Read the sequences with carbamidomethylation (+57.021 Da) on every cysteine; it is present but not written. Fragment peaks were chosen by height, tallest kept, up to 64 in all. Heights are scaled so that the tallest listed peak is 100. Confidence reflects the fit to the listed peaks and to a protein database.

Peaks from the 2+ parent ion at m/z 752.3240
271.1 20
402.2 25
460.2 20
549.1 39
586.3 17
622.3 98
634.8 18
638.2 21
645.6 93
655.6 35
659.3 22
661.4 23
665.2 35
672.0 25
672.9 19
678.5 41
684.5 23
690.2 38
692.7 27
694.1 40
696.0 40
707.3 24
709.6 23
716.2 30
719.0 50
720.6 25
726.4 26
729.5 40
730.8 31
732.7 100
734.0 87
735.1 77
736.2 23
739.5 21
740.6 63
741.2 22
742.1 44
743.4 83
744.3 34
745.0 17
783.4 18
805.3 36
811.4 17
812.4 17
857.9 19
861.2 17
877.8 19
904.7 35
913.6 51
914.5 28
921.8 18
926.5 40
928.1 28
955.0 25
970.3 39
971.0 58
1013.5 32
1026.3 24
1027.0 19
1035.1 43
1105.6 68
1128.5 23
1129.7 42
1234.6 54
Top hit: LDM(+15.99)DSDFDFGAVR - 0.90
Modifications: oxidation on M3 | Formula: C64H94N16O24S | Calculated mass: 1502.6348 Da | Bonds covered: 8 of 12 | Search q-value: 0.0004 | From protein: Survival protein SurE-like phosphatase/nucleotidase domain-containing protein (KP509_18G063200, A0A8T2SQ37) | Species: Ceratopteris richardii | Precursor neutral mass: 1502.633 Da
Explained peaks:
| m/z | ion |
|---|---|
| 743.4 | p-H2O^2 |
| 926.5 | y8 |
| 696.0 | y12^2 |
| 549.1 | y5 |
| 1013.5 | y9 |
| 402.2 | y4 |
| 1128.5 | y10 |
| 638.2 | y11^2 |
| 811.4 | y7 |

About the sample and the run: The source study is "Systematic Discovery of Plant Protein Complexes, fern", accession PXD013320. In terms of species, the sample is from Ceratopteris richardii. Sample details: run type: fraction series; material: frond extract; extract: native extract, size exclusion chromatography. Digest: trypsin. Mass spectrometer: Orbitrap Fusion. The fragment scans are low resolution (about ±0.5 m/z).